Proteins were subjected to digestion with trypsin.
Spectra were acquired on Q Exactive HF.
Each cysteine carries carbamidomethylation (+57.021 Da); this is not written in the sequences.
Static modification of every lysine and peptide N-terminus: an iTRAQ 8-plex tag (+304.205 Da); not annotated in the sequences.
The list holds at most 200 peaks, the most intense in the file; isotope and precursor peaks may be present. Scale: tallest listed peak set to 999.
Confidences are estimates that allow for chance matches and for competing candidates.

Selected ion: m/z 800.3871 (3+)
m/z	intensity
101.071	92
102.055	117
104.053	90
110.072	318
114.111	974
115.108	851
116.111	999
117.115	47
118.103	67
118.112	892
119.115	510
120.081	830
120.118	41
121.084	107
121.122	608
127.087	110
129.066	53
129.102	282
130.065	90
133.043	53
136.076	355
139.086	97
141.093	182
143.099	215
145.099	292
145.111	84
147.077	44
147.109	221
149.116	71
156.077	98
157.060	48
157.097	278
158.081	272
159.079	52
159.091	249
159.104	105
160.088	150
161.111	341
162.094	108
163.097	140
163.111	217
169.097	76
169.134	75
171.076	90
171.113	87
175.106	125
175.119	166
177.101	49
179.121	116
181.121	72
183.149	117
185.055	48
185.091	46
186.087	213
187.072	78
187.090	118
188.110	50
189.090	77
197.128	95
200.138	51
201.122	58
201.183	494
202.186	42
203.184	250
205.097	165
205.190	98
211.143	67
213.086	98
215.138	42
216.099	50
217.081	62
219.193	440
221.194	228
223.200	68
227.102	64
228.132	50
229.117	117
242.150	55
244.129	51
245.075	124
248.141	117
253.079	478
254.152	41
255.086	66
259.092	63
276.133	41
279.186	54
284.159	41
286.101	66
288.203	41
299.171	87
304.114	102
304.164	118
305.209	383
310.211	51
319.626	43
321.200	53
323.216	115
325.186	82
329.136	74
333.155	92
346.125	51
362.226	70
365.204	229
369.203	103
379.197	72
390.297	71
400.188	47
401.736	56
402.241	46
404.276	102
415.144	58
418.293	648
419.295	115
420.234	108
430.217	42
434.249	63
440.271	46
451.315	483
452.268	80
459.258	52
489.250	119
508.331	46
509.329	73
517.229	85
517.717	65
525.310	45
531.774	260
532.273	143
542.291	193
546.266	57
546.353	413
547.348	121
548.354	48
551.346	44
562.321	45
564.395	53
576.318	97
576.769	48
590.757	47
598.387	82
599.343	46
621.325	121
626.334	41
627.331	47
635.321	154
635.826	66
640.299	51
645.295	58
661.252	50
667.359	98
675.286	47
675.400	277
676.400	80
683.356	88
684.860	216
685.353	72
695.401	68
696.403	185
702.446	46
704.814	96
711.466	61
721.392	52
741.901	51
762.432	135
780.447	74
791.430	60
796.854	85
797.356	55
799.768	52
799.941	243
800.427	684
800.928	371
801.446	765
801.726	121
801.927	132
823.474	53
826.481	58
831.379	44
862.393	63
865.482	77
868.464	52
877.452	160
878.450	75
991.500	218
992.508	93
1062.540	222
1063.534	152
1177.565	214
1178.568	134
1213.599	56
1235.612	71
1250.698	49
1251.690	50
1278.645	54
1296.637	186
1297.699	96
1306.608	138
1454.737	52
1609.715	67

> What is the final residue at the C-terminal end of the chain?
Glycine, written G.

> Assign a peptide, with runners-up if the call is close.
LQESDNADETSDLIGQFGVG
Reliability: 0.99
Competing matches: none close

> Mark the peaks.
reporter ion (116.11), reporter ion (114.11), reporter ion (118.11), reporter ion (115.11), b1 (418.29), reporter ion (121.12), reporter ion (119.12), b2 (546.35), y2-H2O (157.10), b3 (675.40), b7 (1062.54), b6 (991.50), b8 (1177.57), b5 (877.45), b9 (1306.61), b4 (762.43), b8 iso1 (1178.57), y2 (175.11), imm. E (102.06), b1 iso1 (419.30), b6 iso1 (992.51), imm. Q (101.07), b3 iso1 (676.40), b5 iso1 (878.45), y4 (379.20), a1 (390.30), b12 (1609.72), reporter ion (118.10), reporter ion (117.12), reporter ion (120.12)

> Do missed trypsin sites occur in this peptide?
Zero.

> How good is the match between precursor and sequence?
m/z (calc) = 800.3887; error = -2.0 ppm.

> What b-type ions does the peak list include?
b1, b2, b3, b4, b5, b6, b7, b8, b9 and b12.

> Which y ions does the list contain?
y2 and y4.